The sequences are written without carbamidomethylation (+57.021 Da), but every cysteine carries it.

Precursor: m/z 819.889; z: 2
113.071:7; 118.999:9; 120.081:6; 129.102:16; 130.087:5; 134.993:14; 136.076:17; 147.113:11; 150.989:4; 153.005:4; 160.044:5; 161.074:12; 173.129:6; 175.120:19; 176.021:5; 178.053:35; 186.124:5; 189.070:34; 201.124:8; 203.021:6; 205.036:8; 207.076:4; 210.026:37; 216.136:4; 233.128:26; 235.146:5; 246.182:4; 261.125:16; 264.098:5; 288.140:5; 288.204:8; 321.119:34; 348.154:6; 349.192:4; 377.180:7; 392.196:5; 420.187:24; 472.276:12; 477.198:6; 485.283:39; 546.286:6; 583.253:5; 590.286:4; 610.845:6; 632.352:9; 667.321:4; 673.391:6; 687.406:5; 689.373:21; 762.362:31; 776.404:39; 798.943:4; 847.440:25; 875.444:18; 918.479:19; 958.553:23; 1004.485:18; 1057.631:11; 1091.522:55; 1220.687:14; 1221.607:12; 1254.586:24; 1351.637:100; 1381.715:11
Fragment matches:
175.120  y1
288.204  y2
546.286  y4
762.362  y6
875.444  y7
1004.485  y8
1091.522  y9
1254.586  y10
1351.637  y11
189.070  b2
288.140  b3
667.321  y11-H2O^2
161.074  a2
348.154  internal PYS
477.198  internal PYSE
590.286  internal PYSEI
136.076  immonium Y
Matches:
1. GMVPYSEISEEEIR, 99%
Molecular formula: C70H111N17O26S
Explained intensity: 38%
Bonds covered: 10 of 13
Observed mass: 1637.763 Da

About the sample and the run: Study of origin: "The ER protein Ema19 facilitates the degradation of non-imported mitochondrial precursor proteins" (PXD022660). Species in the dataset: Chlamydomonas reinhardtii and Saccharomyces cerevisiae. Sample conditions: material: cell lysate; medium: full medium with 2% glucose; extract: GFP-Trap co-immunoprecipitation, on-bead tryptic digest. Proteins were subjected to digestion with trypsin. The data come from Q Exactive HF. Multiply charged fragments may be listed at their singly charged m/z, since the data were charge-deconvoluted.